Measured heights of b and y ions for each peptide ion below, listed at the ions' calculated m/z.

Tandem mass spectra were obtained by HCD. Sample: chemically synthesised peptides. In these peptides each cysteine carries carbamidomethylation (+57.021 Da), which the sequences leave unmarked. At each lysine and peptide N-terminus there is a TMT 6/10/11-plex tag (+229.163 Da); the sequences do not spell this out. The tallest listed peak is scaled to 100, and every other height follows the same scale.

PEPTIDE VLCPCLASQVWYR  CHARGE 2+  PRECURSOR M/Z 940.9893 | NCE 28
(175.119, 27) (y_1)
(329.239, 100) (b_1)
(338.182, 7) (y_2)
(442.323, 64) (b_2)
(524.262, 8) (y_3)
(602.353, 76) (b_3)
(623.330, 5) (y_4)
(640.316, 5) (y_10 2+)
(720.332, 2) (y_11 2+)
(751.389, 3) (y_5)
(838.421, 7) (y_6)
(859.437, 11) (b_5)
(909.458, 16) (y_7)
(972.521, 9) (b_6)
(1022.542, 4) (y_8)
(1043.558, 7) (b_7)
(1130.590, 3) (b_8)
(1258.649, 4) (b_9)
(1279.625, 33) (y_10)
(1357.717, 6) (b_10)
(1439.656, 12) (y_11)
(1552.740, 12) (y_12)

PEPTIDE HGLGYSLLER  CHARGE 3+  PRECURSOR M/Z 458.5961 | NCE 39
(175.119, 71) (y_1)
(184.118, 52) (b_1 2+)
(212.629, 20) (b_2 2+)
(269.171, 5) (b_3 2+)
(297.682, 25) (b_4 2+)
(304.162, 19) (y_2)
(367.229, 34) (b_1)
(417.246, 54) (y_3)
(422.729, 3) (b_6 2+)
(424.251, 100) (b_2)
(530.330, 34) (y_4)
(537.335, 33) (b_3)
(594.356, 65) (b_4)
(600.335, 4) (b_9 2+)
(617.362, 76) (y_5)
(757.419, 6) (b_5)
(780.425, 10) (y_6)
(837.446, 30) (y_7)
(844.451, 3) (b_6)

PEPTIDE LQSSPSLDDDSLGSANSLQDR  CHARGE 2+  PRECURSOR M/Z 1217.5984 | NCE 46
(175.119, 74) (y_1)
(290.146, 8) (y_2)
(343.254, 100) (b_1)
(418.204, 7) (y_3)
(471.313, 62) (b_2)
(531.289, 7) (y_4)
(558.345, 26) (b_3)
(618.321, 6) (y_5)
(645.377, 19) (b_4)
(732.363, 2) (y_6)
(803.401, 3) (y_7)
(829.462, 6) (b_6)
(890.433, 1) (y_8)
(942.546, 2) (b_7)
(947.454, 3) (y_9)
(1057.573, 2) (b_8)
(1060.538, 1) (y_10)
(1147.570, 9) (y_11)
(1172.600, 1) (b_9)
(1262.597, 3) (y_12)
(1287.627, 2) (b_10)
(1377.624, 1) (y_13)

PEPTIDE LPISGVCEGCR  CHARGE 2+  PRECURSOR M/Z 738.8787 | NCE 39
(175.119, 21) (y_1)
(335.150, 3) (y_2)
(343.254, 100) (b_1)
(392.171, 33) (y_3)
(440.307, 7) (b_2)
(521.214, 4) (y_4)
(553.391, 8) (b_3)
(567.755, 2) (y_10 2+)
(640.423, 4) (b_4)
(681.244, 7) (y_5)
(697.445, 11) (b_5)
(780.313, 3) (y_6)
(796.513, 8) (b_6)
(837.334, 8) (y_7)
(924.366, 19) (y_8)
(956.544, 2) (b_7)
(1037.450, 6) (y_9)
(1085.586, 3) (b_8)
(1134.503, 79) (y_10)
(1142.608, 1) (b_9)

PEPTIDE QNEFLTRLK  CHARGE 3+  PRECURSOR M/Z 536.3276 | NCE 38
(120.081, 48) (imm F)
(245.184, 3) (y_2 2+)
(323.234, 6) (y_3 2+)
(358.229, 29) (b_1)
(373.758, 8) (y_4 2+)
(376.276, 77) (y_1)
(430.300, 7) (y_5 2+)
(472.272, 29) (b_2)
(489.360, 76) (y_2)
(503.834, 79) (y_6 2+)
(559.811, 33) (b_7 2+)
(568.355, 6) (y_7 2+)
(601.314, 100) (b_3)
(616.353, 7) (b_8 2+)
(625.377, 62) (y_8 2+)
(645.461, 2) (y_3)
(746.509, 4) (y_4)
(748.383, 61) (b_4)
(861.467, 24) (b_5)
(962.514, 5) (b_6)
(1006.661, 2) (y_6)
(1249.747, 4) (y_8)

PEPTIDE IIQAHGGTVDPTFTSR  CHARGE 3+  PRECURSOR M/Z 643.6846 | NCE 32
(175.119, 7) (y_1)
(343.254, 7) (b_1)
(354.687, 2) (y_6 2+)
(363.199, 2) (y_3)
(396.750, 25) (b_5 2+)
(425.261, 25) (b_6 2+)
(453.772, 19) (b_7 2+)
(456.338, 9) (b_2)
(504.295, 16) (b_8 2+)
(510.267, 2) (y_4)
(553.830, 4) (b_9 2+)
(584.397, 27) (b_3)
(611.343, 54) (b_10 2+)
(637.810, 11) (y_12 2+)
(655.434, 60) (b_4)
(673.328, 2) (y_13 2+)
(708.367, 100) (y_6)
(792.493, 6) (b_5)
(823.394, 16) (y_7)
(922.463, 9) (y_8)
(1023.511, 6) (y_9)
(1080.532, 13) (y_10)
(1137.553, 35) (y_11)

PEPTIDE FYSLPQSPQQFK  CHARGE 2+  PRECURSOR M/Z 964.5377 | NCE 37
(376.276, 31) (y_1)
(377.239, 50) (b_1)
(482.277, 1) (y_6 2+)
(523.344, 29) (y_2)
(540.302, 45) (b_2)
(594.832, 2) (y_8 2+)
(627.334, 100) (b_3)
(651.403, 19) (y_3)
(740.418, 49) (b_4)
(779.461, 5) (y_4)
(837.471, 2) (b_5)
(876.514, 50) (y_5)
(963.546, 22) (y_6)
(965.529, 9) (b_6)
(1052.561, 8) (b_7)
(1091.605, 3) (y_7)
(1188.657, 41) (y_8)
(1277.673, 1) (b_9)
(1301.741, 3) (y_9)
(1388.774, 3) (y_10)
(1405.731, 1) (b_10)
(1551.837, 2) (y_11)
(1552.800, 1) (b_11)

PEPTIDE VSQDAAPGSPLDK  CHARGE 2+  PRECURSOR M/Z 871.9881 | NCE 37
(329.239, 40) (b_1)
(376.276, 100) (y_1)
(416.271, 17) (b_2)
(491.303, 20) (y_2)
(544.329, 15) (b_3)
(604.387, 3) (y_3)
(659.356, 99) (b_4)
(701.440, 51) (y_4)
(730.393, 60) (b_5)
(788.472, 11) (y_5)
(801.430, 64) (b_6)
(845.493, 8) (y_6)
(898.483, 2) (b_7)
(942.546, 75) (y_7)
(955.505, 6) (b_8)
(1013.583, 12) (y_8)
(1042.537, 10) (b_9)
(1084.620, 13) (y_9)
(1199.647, 4) (y_10)
(1252.673, 1) (b_11)
(1327.706, 1) (y_11)
(1367.700, 6) (b_12)
(1414.738, 6) (y_12)

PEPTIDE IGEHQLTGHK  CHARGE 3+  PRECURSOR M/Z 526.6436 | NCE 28
(257.171, 14) (y_2 2+)
(285.682, 12) (y_3 2+)
(333.692, 7) (b_4 2+)
(336.206, 15) (y_4 2+)
(343.254, 2) (b_1)
(376.276, 26) (y_1)
(392.748, 13) (y_5 2+)
(397.722, 100) (b_5 2+)
(454.264, 40) (b_6 2+)
(456.777, 11) (y_6 2+)
(504.787, 19) (b_7 2+)
(513.335, 20) (y_2)
(525.306, 11) (y_7 2+)
(529.318, 13) (b_3)
(533.298, 18) (b_8 2+)
(570.356, 41) (y_3)
(601.828, 10) (b_9 2+)
(618.338, 3) (y_9 2+)
(666.377, 30) (b_4)
(671.404, 51) (y_4)
(784.488, 17) (y_5)
(794.436, 9) (b_5)
(907.520, 5) (b_6)
(1008.568, 4) (b_7)
(1065.589, 4) (b_8)

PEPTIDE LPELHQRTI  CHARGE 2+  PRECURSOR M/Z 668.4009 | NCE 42
(233.150, 5) (y_2)
(343.254, 100) (b_1)
(389.251, 11) (y_3)
(410.250, 12) (b_5 2+)
(474.279, 9) (b_6 2+)
(497.277, 6) (y_8 2+)
(517.309, 16) (y_4)
(552.330, 7) (b_7 2+)
(569.350, 45) (b_3)
(602.854, 4) (b_8 2+)
(654.368, 15) (y_5)
(682.434, 44) (b_4)
(767.452, 31) (y_6)
(819.493, 11) (b_5)
(896.495, 7) (y_7)
(947.551, 4) (b_6)
(993.548, 92) (y_8)

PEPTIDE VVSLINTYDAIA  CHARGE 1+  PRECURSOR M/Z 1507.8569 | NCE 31
(329.239, 39) (b_1)
(428.307, 47) (b_2)
(515.339, 65) (b_3)
(628.423, 100) (b_4)
(741.507, 90) (b_5)
(855.550, 52) (b_6)
(956.598, 38) (b_7)
(1119.661, 12) (b_8)
(1234.688, 66) (b_9)
(1305.725, 43) (b_10)
(1418.809, 20) (b_11)

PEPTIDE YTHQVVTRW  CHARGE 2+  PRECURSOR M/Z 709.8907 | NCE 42
(205.097, 3) (y_1)
(361.198, 8) (y_2)
(380.203, 100) (b_4 2+)
(393.234, 36) (b_1)
(429.737, 20) (b_5 2+)
(462.246, 9) (y_3)
(479.271, 3) (b_6 2+)
(494.281, 37) (b_2)
(561.314, 9) (y_4)
(607.846, 8) (b_8 2+)
(631.340, 93) (b_3)
(660.383, 10) (y_5)
(759.399, 45) (b_4)
(788.441, 17) (y_6)
(858.467, 20) (b_5)
(925.500, 18) (y_7)
(957.536, 11) (b_6)
(1026.548, 19) (y_8)

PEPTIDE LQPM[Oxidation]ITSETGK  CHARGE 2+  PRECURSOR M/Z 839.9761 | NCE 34
(343.254, 53) (b_1)
(376.276, 8) (y_1)
(433.297, 13) (y_2)
(471.313, 100) (b_2)
(534.345, 18) (y_3)
(663.387, 8) (y_4)
(715.401, 3) (b_4)
(750.419, 16) (y_5)
(828.485, 3) (b_5)
(851.467, 18) (y_6)
(964.551, 5) (y_7)
(1208.639, 13) (y_9)

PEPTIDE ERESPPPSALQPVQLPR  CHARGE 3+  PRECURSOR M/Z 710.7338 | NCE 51
(175.119, 53) (y_1)
(193.132, 2) (y_3 2+)
(258.161, 44) (b_2 2+)
(272.172, 54) (y_2)
(322.682, 19) (b_3 2+)
(359.213, 34) (b_1)
(366.198, 22) (b_4 2+)
(385.256, 12) (y_3)
(414.724, 33) (b_5 2+)
(463.251, 100) (b_6 2+)
(511.777, 20) (b_7 2+)
(513.314, 16) (y_4)
(515.314, 16) (b_2)
(555.293, 30) (b_8 2+)
(590.812, 14) (b_9 2+)
(612.383, 13) (y_5)
(644.357, 11) (b_3)
(647.354, 4) (b_10 2+)
(709.436, 35) (y_6)
(731.389, 12) (b_4)
(828.441, 1) (b_5)
(837.494, 4) (y_7)
(950.578, 2) (y_8)
(1021.615, 2) (y_9)
(1109.579, 4) (b_8)
(1180.616, 3) (b_9)
(1205.700, 3) (y_11)
(1302.753, 1) (y_12)